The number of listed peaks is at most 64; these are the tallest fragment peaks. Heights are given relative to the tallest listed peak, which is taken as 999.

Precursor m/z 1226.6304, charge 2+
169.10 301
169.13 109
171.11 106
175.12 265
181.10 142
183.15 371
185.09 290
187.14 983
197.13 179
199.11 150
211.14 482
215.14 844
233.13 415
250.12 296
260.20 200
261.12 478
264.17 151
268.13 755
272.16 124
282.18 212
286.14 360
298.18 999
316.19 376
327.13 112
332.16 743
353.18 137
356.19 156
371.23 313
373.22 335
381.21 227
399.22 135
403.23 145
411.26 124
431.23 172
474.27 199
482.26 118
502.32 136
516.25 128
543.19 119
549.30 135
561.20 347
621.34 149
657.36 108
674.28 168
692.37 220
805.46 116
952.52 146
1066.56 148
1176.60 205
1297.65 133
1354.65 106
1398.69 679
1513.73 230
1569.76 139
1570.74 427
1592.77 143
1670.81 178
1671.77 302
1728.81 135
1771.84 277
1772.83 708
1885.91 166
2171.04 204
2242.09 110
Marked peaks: 175.12 -> y1 +R, 373.22 -> y3 +PT, 474.27 -> y4 +T, 621.34 -> y5 +F, 692.37 -> y6 +A, 805.46 -> y7 +L, 952.52 -> y8 +F, 1066.56 -> y9 +N, 1297.65 -> y11 +C[Carbamidomethyl]A, 1398.69 -> y12 +T, 1513.73 -> y13 +N[Deamidated], 1570.74 -> y14 +G, 1671.77 -> y15 +T, 1772.83 -> y16 +T, 1885.91 -> y17 +I, 2171.04 -> y20 +PST, 2242.09 -> y21 +A, 211.14 -> b2 +LP, 282.18 -> b3 +A, 356.19 -> y3-NH3, 264.17 -> b3-H2O, 549.30 -> b6-H2O, 183.15 -> a2, 268.13 -> int. PST-H2O, 286.14 -> int. PST, 298.18 -> int. TIT-H2O, 316.19 -> int. TIT, 353.18 -> int. PAPS, 399.22 -> int. PSTI
Best hit: LPAPSTITTGN[Deamidated]TC[Carbamidomethyl]ANFLAFTPTR [probable]
Calculated mass: 2451.2104 Da | Precursor error: +14.6 ppm | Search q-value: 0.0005 | Measured neutral mass: 2451.246 Da

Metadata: This one is from Chlamydomonas reinhardtii. Recorded for this sample: strain: M32; genotype: wild type; material: isolated cilia. Digestion: trypsin. Note that the data were acquired on Q Exactive HF with HCD fragmentation.